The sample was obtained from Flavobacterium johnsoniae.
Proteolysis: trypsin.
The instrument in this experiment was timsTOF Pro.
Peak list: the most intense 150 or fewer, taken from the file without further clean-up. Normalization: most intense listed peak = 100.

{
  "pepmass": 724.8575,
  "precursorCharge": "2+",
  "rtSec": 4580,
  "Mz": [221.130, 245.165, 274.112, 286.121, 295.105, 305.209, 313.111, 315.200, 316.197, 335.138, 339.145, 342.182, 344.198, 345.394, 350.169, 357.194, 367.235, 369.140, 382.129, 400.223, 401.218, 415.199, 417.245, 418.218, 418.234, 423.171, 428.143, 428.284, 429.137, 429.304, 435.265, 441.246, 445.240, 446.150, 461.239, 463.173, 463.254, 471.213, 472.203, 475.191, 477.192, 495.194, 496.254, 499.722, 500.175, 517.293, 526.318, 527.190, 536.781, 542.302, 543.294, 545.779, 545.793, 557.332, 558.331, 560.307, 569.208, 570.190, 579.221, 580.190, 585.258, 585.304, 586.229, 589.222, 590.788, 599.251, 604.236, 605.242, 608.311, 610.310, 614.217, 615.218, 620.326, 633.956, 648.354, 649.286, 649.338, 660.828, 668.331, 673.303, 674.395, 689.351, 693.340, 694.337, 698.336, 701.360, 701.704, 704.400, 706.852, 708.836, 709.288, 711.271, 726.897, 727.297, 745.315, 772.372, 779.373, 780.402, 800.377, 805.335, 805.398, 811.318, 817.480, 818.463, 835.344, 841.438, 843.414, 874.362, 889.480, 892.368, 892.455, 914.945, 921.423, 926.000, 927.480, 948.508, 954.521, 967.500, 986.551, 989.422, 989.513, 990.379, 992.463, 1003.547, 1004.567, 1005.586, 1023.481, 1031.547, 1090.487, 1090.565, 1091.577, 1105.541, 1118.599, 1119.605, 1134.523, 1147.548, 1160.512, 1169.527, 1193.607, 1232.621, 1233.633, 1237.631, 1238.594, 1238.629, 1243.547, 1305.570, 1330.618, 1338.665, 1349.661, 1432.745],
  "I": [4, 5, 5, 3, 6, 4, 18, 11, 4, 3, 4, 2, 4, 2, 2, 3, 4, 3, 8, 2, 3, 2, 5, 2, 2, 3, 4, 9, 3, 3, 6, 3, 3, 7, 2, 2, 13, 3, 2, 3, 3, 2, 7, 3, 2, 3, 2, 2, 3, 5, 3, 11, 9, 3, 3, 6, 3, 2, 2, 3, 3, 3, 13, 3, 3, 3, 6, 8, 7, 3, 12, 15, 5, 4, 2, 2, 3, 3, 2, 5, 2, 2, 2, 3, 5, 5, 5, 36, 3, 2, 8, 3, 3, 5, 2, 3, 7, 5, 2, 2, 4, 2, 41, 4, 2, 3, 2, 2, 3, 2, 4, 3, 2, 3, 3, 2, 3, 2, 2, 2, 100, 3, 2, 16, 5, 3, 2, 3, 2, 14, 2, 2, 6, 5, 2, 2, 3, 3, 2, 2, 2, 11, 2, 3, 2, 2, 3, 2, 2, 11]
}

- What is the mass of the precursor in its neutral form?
  1447.700 Da, calculated as (m/z − 1.00728) × 2.

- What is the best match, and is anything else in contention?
  ESNDWLFEIAPK
ID confidence: 99%

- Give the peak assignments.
  315.20 is y3+ +APK | 428.28 is y4+ +I | 557.33 is y5+ +E | 704.40 is y6+ +F | 817.48 is y7+ +L | 1003.55 is y8+ +W | 1118.60 is y9+ +D | 1232.62 is y10+ +N | 446.15 is b4+ | 745.32 is b6+ +WL | 892.37 is b7+ +F | 1134.52 is b9+ +EI | 986.55 is y8-NH3+ | 608.31 is y10-NH3++ | 313.11 is b3-H2O+ | 428.14 is b4-H2O+ | 614.22 is b5-H2O+ | 727.30 is b6-H2O+ | 874.36 is b7-H2O+ | 415.20 is int. DWL | 461.24 is int. FEIA | 1119.61 is y9+ 13C | 1233.63 is y10+ 13C